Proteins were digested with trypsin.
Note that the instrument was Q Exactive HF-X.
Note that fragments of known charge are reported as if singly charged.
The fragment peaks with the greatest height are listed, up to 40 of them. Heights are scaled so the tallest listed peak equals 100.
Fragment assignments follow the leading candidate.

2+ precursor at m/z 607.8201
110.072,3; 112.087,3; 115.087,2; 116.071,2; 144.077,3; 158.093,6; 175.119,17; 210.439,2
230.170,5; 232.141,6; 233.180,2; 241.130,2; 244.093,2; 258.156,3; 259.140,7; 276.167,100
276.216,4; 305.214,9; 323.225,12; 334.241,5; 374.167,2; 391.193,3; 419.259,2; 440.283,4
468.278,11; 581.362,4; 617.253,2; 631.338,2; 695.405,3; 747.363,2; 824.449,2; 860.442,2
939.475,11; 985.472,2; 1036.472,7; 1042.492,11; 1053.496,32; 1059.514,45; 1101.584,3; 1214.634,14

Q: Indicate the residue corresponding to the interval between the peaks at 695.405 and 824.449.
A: Difference 129.044, in line with glutamate (E) (residue mass 129.043).

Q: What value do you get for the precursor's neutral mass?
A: Evaluating 2 × (m/z − 1.00728) gives 1213.626 Da.

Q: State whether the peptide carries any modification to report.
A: Yes, list a TMTpro tag on the N-terminus.

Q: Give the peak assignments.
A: y1 at 175.119; y2 at 276.167; y3 at 391.193; y6 at 747.363; b1 at 468.278; b2 at 581.362; b3 at 695.405; b4 at 824.449; b5 at 939.475; y1-NH3 at 158.093; y2-H2O at 258.156; y2-NH3 at 259.140; y3-NH3 at 374.167; y5-NH3 at 617.253; a1 at 440.283; parent at 1214.634; internal NE at 244.093; immonium R-NH3 at 112.087; whole tag at 305.214

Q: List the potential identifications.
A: (+304.21)-YLNEDTR
ID confidence: 99%
Lower-ranked matches: none